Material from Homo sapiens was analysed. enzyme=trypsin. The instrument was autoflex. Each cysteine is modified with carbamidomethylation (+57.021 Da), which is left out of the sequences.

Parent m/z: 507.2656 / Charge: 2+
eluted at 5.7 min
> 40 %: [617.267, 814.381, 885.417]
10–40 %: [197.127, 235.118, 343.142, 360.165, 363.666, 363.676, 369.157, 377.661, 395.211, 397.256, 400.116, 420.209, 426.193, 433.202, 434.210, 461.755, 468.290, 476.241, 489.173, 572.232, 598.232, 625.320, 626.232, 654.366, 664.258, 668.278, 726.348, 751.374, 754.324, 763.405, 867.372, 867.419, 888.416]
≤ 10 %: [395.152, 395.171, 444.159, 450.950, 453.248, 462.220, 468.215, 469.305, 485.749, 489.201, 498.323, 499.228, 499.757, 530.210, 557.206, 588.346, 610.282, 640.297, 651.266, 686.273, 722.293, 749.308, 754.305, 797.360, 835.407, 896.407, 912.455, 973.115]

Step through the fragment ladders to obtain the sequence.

The precursor, m/z 507.2656 with charge state 2+, has neutral mass 1012.517 Da.

We read the y series from the C-terminus, starting from water plus a proton (19.018):
y? 397.256: +378.238 = a gap, not read here
y? 468.290: +71.034 = A
y? 654.366: +186.076 = possibly W, or A + D, or E + G (order not shown)
y? 814.381: +160.015 = C(+57.02)
y? 885.417: +71.036 = A
MH+ minus the last y ion: 128.11 = K

Here is the b series, read from the N-terminus and starting from a proton (1.007):
b? 360.165: +359.158 = a gap, not read here
b? 617.267: +257.102 = possibly A + W, or C(+57.02) + P, or E + Q (order not shown)
b? 754.324: +137.057 = H
b? 867.419: +113.095 = L/I
From the final b ion to the full peptide (MH+, water subtracted): 128.09 = K

Sequence with mass gaps: KAC[186.076 Da]AHLK. L stands for leucine or isoleucine, which have the same mass.

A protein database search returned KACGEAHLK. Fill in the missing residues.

- GE: calculated 186.064, observed 186.076
The peptide's calculated mass is 1012.512 Da.

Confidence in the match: 0.99
Peak labels: 343.142 is b3-NH3 | 360.165 is b3 | 369.157 is b7-NH3^2+ | 377.661 is b7^2+ | 397.256 is y3 | 434.210 is b8^2+ | 468.290 is y4 | 617.267 is b6 | 654.366 is y6 | 754.324 is b7 | 797.360 is y7-NH3 | 814.381 is y7 | 867.419 is b8 | 885.417 is y8